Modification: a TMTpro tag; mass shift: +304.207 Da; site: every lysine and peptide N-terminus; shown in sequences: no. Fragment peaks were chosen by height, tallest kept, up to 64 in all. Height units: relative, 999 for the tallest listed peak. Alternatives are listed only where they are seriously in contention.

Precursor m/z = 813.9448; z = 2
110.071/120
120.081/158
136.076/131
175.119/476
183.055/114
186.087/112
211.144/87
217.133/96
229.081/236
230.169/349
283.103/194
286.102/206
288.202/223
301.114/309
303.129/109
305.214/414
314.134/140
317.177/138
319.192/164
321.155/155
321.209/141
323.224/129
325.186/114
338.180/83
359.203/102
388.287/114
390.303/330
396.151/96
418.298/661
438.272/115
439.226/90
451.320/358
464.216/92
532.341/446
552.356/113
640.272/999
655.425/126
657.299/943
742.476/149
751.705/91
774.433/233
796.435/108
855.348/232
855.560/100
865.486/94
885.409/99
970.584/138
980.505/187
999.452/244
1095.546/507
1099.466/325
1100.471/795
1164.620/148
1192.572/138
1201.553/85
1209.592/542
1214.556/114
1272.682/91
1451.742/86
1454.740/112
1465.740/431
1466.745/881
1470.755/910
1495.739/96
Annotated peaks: 175.12 (y1 +R) | 338.18 (y2 +Y) | 439.23 (y3 +T) | 657.30 (y4 +W[Dioxidation]) | 885.41 (y6 +LD) | 1095.55 (y8 +PL) | 1209.59 (y9 +N) | 418.30 (b1 +I) | 532.34 (b2 +N) | 742.48 (b4 +PL) | 855.56 (b5 +L) | 970.58 (b6 +D) | 321.16 (y2-NH3) | 640.27 (y4-NH3) | 1272.68 (b8-NH3) | 390.30 (a1) | 325.19 (internal NPL) | 438.27 (internal NPLL) | 136.08 (immonium Y) | 305.21 (whole tag)
Sequence: INPLLDW[Dioxidation]TYR, 0.90
Mods: dioxidation on W7
Chemical formula: C69[13C]7H116N16[15N]2O21
Calculated monoisotopic mass: 1625.8738 Da
Matched intensity: 41%
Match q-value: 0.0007
Protein match: FAD synthase (Flad1, Q8R123)
Location: 419-428
Taxon: Mus musculus
Observed mass: 1625.875 Da

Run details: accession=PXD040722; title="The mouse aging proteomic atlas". Sample species: Mus musculus. Experimental condition: strain: C57BL/6J; genotype: wild type; mixed in run: ages 6, 15, 24 and 30 months. The enzyme used for digestion was trypsin. The measurements were made on Orbitrap Fusion Lumos.